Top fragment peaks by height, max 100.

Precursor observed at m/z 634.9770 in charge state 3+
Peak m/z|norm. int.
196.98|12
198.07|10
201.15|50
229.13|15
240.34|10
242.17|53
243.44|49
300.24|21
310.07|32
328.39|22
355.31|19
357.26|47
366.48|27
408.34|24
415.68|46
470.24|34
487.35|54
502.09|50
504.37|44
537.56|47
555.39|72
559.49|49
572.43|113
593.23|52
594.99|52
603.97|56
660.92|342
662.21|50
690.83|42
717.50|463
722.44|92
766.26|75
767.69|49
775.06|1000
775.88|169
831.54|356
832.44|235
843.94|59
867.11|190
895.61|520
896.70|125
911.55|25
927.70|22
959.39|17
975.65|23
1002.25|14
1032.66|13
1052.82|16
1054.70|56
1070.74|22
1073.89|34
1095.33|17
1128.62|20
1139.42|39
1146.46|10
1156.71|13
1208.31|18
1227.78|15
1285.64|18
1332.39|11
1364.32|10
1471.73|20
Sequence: LGALDLSC[+57.0215]EEGWHLFR
Confidence: high
Modified residues: carbamidomethylation on C8
Mass error: -0.1 ppm
Backbone bonds with an ion: 10 of 15
Protein match: Spermidine/spermine N(1)-acetyltransferase-like protein 1 (Satl1, Q9D5N8)
Protein positions: 716-731
Neutral mass: 1901.909 Da
Order taken from the database: S7-C8, G11-W12, H13-R16
Explained peaks: y4 (572.43), y6^2+ (408.34), y8^2+ (537.56), y10^2+ (660.92), y11^2+ (717.50), y12^2+ (775.06), y13^2+ (831.54), y14^2+ (867.11), y15^2+ (895.61), b3 (242.17), b5 (470.24), b8^2+ (415.68), b9 (959.39)

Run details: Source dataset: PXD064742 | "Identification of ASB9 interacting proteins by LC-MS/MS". The sample was sourced from Mus musculus. Conditions of this sample: material: testis lysate; treatment: immunoprecipitation with anti-ASB9 antibody; extract: ASB9 immunoprecipitate, in-gel digest. Enzyme: trypsin. The peptides were measured on LTQ Orbitrap Velos. Fragment masses are of low resolution, good to about 0.5 m/z.